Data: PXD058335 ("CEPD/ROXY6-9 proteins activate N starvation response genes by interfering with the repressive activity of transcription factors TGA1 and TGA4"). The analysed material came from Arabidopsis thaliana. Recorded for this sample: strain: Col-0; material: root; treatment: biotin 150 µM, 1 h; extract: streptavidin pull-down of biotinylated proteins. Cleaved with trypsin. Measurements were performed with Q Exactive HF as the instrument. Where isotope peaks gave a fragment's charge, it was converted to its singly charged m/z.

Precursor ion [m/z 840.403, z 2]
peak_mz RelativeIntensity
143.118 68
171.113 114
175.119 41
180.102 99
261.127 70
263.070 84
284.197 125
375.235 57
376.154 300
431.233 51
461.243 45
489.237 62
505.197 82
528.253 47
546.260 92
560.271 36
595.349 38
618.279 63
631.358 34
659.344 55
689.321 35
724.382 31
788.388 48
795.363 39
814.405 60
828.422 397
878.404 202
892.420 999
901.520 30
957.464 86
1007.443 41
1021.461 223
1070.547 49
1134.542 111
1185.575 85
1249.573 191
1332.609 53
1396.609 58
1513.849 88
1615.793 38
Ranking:
1. AVLM[Oxidation]DLEPGTM[Oxidation]DSLR | about even
2. AVLM[Oxidation]DLEPGTM[Oxidation]DSIR | about even
Leucine and isoleucine cannot be told apart here.
Measured neutral mass: 1678.791 Da
Assigned peaks for the first candidate: a2 at 143.118, b2 at 171.113, y1 at 175.119, internal-LM[Oxidation] at 261.127, internal-M[Oxidation]D at 263.070, b3 at 284.197, y3 at 375.235, internal-LM[Oxidation]D at 376.154, b4 at 431.233, internal-LM[Oxidation]DL at 489.237, internal-M[Oxidation]DLE at 505.197, b5-H2O at 528.253, b5 at 546.260, b6-CH4SO at 595.349, b6 at 659.344, b7 at 788.388, y7 at 795.363, y8-CH4SO at 828.422, y8 at 892.420, y9-CH4SO at 957.464, y9 at 1021.461, y10-CH4SO at 1070.547, y10 at 1134.542, y11-CH4SO at 1185.575, y11 at 1249.573, y12-CH4SO at 1332.609, y12 at 1396.609